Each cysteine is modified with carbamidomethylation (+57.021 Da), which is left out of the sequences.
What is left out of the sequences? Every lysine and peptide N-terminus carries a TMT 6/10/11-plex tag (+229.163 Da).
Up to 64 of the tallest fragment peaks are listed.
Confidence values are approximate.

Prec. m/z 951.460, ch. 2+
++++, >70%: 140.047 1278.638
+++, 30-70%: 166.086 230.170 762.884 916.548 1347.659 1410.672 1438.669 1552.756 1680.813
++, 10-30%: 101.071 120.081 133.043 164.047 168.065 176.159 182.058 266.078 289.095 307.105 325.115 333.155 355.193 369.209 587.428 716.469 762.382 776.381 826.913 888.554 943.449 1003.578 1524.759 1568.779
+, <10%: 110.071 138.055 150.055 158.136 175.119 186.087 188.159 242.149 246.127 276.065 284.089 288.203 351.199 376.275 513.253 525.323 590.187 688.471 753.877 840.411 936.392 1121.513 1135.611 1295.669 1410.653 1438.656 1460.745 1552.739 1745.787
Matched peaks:
166.086: y1
587.428: b1
716.469: b2
916.548: b4
1003.578: b5
1278.638: b7
1438.669: b8
776.381: b9++
840.411: b10++
333.155: y3-H2O
688.471: a2
888.554: a4
1410.672: a8
101.071: immonium Q
120.081: immonium F
133.043: immonium C(cam)
230.170: tag ion
Call: KEAESCDCIQGF
Posterior probability: 0.50
Lower-ranked matches: KEAESCDCLQGF (confidence 0.50)
The sequence fits with Ile and with Leu.
Measured neutral mass: 1900.905 Da

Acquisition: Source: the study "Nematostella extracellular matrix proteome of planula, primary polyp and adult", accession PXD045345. Sample species: Nematostella vectensis. Experimental condition: material: decellularized mesoglea (extracellular matrix). Peptides were generated by digestion with trypsin. Measured on Q Exactive.